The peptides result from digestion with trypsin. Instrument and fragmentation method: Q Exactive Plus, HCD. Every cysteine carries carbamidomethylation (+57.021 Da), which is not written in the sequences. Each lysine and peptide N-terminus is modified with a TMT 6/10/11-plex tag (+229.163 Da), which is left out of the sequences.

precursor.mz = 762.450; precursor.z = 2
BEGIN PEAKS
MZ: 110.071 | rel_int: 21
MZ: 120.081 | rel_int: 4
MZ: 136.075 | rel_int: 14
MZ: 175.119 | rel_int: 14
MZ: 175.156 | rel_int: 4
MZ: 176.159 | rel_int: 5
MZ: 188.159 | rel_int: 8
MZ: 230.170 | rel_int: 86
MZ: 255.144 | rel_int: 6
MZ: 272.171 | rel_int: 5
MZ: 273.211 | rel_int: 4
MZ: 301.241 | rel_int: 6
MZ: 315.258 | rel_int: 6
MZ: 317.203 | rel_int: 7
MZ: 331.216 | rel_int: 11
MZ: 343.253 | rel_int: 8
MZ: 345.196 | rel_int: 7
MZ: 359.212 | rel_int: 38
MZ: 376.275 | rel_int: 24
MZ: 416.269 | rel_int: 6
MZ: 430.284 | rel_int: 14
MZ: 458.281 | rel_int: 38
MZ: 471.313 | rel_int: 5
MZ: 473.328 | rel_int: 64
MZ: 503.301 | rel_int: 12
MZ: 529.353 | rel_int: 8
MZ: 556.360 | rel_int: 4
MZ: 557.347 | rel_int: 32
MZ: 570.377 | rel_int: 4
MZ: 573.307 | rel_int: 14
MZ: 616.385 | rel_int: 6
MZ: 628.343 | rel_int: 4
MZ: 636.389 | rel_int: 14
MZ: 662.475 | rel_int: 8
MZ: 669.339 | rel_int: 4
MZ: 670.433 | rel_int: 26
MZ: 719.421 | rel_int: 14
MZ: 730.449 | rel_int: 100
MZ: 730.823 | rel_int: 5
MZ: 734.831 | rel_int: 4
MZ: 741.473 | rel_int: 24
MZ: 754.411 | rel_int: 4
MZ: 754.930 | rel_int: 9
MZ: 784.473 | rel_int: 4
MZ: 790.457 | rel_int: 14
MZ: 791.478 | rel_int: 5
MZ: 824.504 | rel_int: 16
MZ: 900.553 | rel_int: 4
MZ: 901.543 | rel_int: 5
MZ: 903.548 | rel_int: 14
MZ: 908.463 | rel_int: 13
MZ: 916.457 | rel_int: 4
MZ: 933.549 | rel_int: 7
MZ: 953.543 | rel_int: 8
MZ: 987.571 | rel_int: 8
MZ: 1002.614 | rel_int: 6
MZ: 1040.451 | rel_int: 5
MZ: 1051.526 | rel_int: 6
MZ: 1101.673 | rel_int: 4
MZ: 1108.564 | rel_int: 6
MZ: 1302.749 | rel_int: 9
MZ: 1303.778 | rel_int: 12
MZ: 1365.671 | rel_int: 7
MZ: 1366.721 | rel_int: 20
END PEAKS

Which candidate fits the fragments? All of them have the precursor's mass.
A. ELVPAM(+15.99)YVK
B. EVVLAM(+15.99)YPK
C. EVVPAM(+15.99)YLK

The answer is B. b and y ions matched in the spectrum: 3 for A, 8 for B and 4 for C.

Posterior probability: 0.99
Fragment assignments: y1+ +K at 376.275, y2+ +P at 473.328, y3+ +Y at 636.389, b1+ +E at 359.212, b2+ +V at 458.281, b3+ +V at 557.347, b4+ +L at 670.433, b5+ +A at 741.473, y6-CH4SO+ at 903.548, y7-CH4SO+ at 1002.614, b6-CH4SO+ at 824.504, b7-CH4SO+ at 987.571, a1+ at 331.216, a2+ at 430.284, a3+ at 529.353, parent-CH4SO++ at 730.449, immonium Y at 136.075, tag ion at 230.170